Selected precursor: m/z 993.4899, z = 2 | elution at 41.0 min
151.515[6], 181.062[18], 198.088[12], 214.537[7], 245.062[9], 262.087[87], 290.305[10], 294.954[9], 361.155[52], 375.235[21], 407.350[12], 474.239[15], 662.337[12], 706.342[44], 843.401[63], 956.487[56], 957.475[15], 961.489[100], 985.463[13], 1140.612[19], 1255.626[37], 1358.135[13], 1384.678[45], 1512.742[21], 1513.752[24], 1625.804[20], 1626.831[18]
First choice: NM(ox)VLQEDAILHSEDSLR
Confidence: near certain, 99%
Mods: oxidation on M2; Theoretical neutral mass: 1984.9524 Da; Precursor error: +6.5 ppm; Matched intensity: 82%; Bonds covered: 10 of 16; Source protein: BLOC-1-related complex subunit 7 (BORCS7, Q96B45); Position in protein: 55-71; Organism: Homo sapiens; Neutral mass: 1984.965 Da; Order taken from the database: N1-M2, A8-I9, S12-D14, S15-R17
Peak annotations:
151.515[6] unassigned, 181.062[18] unassigned, 198.088[12] b2-CH4SO, 214.537[7] unassigned, 245.062[9] b2-NH3, 262.087[87] b2, 290.305[10] unassigned, 294.954[9] unassigned, 361.155[52] b3, 375.235[21] y3, 407.350[12] unassigned, 474.239[15] b4, 662.337[12] unassigned, 706.342[44] y6, 843.401[63] y7, 956.487[56] y8, 957.475[15] unassigned, 961.489[100] prec-CH4SO(2+), 985.463[13] unassigned, 1140.612[19] y10, 1255.626[37] y11, 1358.135[13] unassigned, 1384.678[45] y12, 1512.742[21] y13, 1513.752[24] y13 isotope, 1625.804[20] y14, 1626.831[18] unassigned

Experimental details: Taxon: Homo sapiens. Protease used: trypsin. Fragmentation = HCD.